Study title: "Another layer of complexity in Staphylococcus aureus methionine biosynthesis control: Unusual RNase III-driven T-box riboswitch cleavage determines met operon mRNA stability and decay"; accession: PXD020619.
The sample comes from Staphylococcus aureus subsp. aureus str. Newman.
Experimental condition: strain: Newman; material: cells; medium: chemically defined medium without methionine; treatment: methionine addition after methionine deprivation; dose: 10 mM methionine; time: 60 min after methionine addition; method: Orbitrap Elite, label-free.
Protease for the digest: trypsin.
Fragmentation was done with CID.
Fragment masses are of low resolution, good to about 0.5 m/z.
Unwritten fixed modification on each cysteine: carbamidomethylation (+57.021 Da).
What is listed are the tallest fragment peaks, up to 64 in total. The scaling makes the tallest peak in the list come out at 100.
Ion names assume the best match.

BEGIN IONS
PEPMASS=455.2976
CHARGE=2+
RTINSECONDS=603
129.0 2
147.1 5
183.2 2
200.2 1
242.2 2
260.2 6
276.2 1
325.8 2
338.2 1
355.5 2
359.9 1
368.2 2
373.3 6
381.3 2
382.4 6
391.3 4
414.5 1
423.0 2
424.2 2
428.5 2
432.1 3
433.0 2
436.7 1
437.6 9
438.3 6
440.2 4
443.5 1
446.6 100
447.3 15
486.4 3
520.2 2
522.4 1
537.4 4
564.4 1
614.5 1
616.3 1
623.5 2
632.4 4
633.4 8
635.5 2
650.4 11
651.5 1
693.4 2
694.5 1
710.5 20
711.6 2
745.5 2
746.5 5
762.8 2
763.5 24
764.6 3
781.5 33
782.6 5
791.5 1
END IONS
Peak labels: 147.1 = y1 +K; 260.2 = y2 +I; 373.3 = y3 +L; 486.4 = y4 +I; 710.5 = y6 +SH; 781.5 = y7 +A; 391.3 = y7^2+; 537.4 = b5; 650.4 = b6 +L; 763.5 = b7 +I; 632.4 = b6-H2O; 633.4 = b6-NH3; 746.5 = b7-NH3; 446.6 = p-H2O^2+; 447.3 = p-NH3^2+; 651.5 = b6 isotope; 711.6 = y6 isotope; 764.6 = b7 isotope; 782.6 = y7 isotope
What it could be:
#1 KASHILIK, 0.99
Formula: C42H76N12O10; Cleavages seen: 6 of 7; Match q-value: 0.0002; Organism: Staphylococcus aureus; Observed mass: 908.581 Da